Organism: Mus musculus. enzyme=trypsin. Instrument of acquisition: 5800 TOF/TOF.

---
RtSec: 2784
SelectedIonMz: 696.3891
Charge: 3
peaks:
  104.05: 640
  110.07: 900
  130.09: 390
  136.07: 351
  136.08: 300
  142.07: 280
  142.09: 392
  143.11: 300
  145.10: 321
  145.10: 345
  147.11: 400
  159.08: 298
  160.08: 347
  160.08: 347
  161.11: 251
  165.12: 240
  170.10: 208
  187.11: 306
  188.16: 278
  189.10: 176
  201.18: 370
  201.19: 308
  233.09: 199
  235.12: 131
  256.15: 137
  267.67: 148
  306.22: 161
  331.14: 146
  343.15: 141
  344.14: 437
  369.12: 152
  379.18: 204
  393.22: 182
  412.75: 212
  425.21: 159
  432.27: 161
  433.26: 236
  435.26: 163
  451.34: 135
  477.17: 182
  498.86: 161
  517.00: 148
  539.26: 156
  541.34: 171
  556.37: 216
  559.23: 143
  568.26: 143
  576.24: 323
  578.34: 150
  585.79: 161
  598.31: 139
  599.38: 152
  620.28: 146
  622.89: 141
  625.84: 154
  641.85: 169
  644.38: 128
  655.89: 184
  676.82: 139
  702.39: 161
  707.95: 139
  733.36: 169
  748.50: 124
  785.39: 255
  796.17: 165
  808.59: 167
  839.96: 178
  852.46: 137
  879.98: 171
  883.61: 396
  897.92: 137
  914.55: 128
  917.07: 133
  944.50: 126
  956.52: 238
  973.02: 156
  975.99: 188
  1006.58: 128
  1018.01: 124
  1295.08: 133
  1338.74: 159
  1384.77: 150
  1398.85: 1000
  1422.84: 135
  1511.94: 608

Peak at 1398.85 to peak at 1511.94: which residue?
Gap of 113.09 observed, consistent with residue mass 113.08 for leucine or isoleucine (L/I).

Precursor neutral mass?
The m/z less the proton mass (1.00728), all multiplied by 3, is 2086.145 Da.

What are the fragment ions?
* 883.61 = y2
* 498.86 = y3^2
* 556.37 = y4^2
* 1398.85 = y7
* 1511.94 = y8
* 477.17 = b4
* 576.24 = b5
* 233.09 = a2
* 104.05 = imm. M

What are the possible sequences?
1. (+42.01)-SMTDVLSAEDIK(+304.21)K(+304.21), 0.95